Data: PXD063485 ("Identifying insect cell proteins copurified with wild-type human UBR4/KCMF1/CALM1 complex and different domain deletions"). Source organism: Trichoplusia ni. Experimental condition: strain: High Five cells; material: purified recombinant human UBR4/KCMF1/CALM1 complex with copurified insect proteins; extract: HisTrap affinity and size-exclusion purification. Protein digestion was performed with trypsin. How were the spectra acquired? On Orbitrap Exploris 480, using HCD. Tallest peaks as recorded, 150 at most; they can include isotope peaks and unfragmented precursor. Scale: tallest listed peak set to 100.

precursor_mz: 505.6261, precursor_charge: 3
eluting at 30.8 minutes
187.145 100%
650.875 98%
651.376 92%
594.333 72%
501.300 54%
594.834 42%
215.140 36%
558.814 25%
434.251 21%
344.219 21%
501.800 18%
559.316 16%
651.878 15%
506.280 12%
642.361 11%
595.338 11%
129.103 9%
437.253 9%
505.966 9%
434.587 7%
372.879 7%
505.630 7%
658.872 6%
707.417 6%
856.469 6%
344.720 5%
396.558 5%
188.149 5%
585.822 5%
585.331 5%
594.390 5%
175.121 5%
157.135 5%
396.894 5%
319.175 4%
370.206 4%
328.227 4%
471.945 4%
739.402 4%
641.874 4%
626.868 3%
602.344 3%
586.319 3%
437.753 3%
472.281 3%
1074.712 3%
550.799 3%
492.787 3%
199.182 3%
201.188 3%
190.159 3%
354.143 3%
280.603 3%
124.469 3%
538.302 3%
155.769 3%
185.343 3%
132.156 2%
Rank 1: TLLADKGEIRVGSR 0.99
Formula: C64H115N21O21
Calculated monoisotopic mass: 1513.8576 Da
Mass error: -0.8 ppm
Share of listed intensity explained: 89%
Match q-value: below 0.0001
Species: Trichoplusia ni
Neutral mass: 1513.856 Da
Peaks accounted for: 175.121 y1; 187.145 a2; 188.149 a2 iso1; 215.140 b2; 319.175 y3; 328.227 b3; 344.219 y6++; 344.720 y6++ iso1; 396.558 y11+++; 396.894 y11+++ iso1; 434.251 y12+++; 434.587 y12+++ iso1; 437.253 y8++; 437.753 y8++ iso1; 471.945 y13+++; 472.281 y13+++ iso1; 492.787 y9-NH3++; 501.300 y9++; 501.800 y9++ iso1; 505.630 precursor+++; 505.966 precursor+++ iso1; 558.814 y10++; 559.316 y10++ iso1; 585.331 y11-H2O++; 585.822 y11-NH3++; 586.319 y11-NH3++ iso1; 594.333 y11++; 594.834 y11++ iso1; 595.338 y11++ iso2; 641.874 y12-H2O++; 642.361 y12-NH3++; 650.875 y12++; 651.376 y12++ iso1; 651.878 y12++ iso2; 707.417 y13++; 856.469 y8-NH3